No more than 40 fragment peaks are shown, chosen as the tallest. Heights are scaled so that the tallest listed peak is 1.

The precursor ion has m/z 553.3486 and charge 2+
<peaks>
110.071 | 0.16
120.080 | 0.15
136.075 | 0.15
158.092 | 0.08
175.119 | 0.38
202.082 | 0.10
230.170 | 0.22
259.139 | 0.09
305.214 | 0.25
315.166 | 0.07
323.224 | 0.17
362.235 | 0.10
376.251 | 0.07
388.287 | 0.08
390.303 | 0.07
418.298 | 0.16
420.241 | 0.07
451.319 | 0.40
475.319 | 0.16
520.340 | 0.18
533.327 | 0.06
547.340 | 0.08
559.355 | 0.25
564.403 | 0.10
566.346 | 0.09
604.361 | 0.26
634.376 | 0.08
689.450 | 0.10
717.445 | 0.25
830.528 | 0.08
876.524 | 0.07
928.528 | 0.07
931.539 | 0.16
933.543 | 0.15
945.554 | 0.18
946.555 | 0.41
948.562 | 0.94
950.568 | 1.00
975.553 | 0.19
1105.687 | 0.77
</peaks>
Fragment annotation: 158.092 = y1-NH3+, 175.119 = y1+, 259.139 = y2-NH3+, 305.214 = tag ion, 390.303 = a1+, 418.298 = b1+, 547.340 = b2+, 559.355 = y5+, 604.361 = b3+, 689.450 = a4+, 717.445 = b4+, 830.528 = b5+, 1105.687 = precursor+
Proposed sequence: (+304.21)-LEGIITR, probability 0.80; alternatively (+304.21)-LEGLLTR, probability 0.15
I/L variants: identical fragment masses.
Neutral mass: 1104.683 Da

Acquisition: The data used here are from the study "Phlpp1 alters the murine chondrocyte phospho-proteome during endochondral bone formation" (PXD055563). The sample was taken from Mus musculus. Experimental condition: material: chondrocytes; extract: total protein (unenriched); fraction: 12. Enzyme used for proteolysis: trypsin. Note that the instrument was Orbitrap Fusion Lumos.